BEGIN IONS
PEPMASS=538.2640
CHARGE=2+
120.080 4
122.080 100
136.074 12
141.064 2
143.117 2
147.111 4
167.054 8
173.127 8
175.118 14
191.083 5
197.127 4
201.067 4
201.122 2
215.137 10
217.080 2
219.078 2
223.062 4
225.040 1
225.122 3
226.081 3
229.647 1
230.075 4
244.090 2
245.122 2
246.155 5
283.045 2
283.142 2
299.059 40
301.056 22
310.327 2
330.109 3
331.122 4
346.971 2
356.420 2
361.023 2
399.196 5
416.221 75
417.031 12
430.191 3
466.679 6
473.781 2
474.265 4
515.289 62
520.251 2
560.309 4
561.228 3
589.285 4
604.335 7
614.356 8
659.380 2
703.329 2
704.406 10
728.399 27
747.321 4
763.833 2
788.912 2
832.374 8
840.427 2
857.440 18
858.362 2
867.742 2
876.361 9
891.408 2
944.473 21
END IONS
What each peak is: y1 (175.12), y4 (416.22), y5 (515.29), y6 (614.36), y7 (728.40), y8 (857.44), y9 (944.47), b2 (219.08), b5 (561.23), y4-NH3 (399.20), b2-H2O (201.07), b3-H2O (330.11), a2 (191.08), int(VP) (197.13), int(SE) (217.08), int(EN-H2O) (226.08), int(EN) (244.09), int(SEN) (331.12), int(SENV) (430.19)
Hits: {"MSENVVPSGR": "confident, 99%"}
Monoisotopic mass: 1074.5128 Da
Error: +0.6 ppm
Bond coverage: 7 of 9
Measured neutral mass: 1074.513 Da
Order taken from the database: P7-G9

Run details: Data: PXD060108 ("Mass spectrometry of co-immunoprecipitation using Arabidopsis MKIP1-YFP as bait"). The analysed material came from Arabidopsis thaliana. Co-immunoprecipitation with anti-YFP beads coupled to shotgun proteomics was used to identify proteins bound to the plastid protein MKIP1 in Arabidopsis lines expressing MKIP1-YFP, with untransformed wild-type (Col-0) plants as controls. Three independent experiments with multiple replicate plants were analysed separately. Recorded for this sample: strain: Col-0; extract: anti-YFP co-immunoprecipitate. The proteins underwent trypsin digestion. The instrument in this experiment was Q Exactive. Peaks come from MaxQuant's processed lists, in which most multiply charged fragments are given as 1+.